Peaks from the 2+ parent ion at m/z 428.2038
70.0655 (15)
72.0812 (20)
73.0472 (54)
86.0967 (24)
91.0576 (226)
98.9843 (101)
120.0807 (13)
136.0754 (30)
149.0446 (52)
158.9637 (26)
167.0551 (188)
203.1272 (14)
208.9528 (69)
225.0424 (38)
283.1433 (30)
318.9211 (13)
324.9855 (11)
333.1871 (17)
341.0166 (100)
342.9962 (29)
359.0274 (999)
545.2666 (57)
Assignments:
70.07  imm. P
120.08  imm. F
136.08  imm. Y
283.14  a2
333.19  y3
545.27  y5
Top candidate: YFPDTGR (90%)
Mods: none
Elemental formula: C39H54N10O12
Monoisotopic mass: 854.3923 Da
Intensity explained: 8%
Bonds covered: 2 of 6
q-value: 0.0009
Residues the ladder does not order: Y1-F2, P3-D4, T5-R7

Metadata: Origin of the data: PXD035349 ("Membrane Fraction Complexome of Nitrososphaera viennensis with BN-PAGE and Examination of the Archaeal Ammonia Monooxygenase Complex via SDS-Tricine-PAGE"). This one is from Nitrososphaera viennensis EN76. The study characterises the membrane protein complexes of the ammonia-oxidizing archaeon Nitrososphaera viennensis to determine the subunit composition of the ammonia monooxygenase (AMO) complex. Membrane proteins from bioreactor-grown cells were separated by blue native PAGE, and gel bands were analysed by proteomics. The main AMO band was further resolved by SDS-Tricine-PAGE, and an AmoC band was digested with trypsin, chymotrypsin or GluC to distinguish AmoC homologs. Peptides were generated by digestion with trypsin. Recorded on Q Exactive HF. Multiply charged fragments may be listed at their singly charged m/z, since the data were charge-deconvoluted.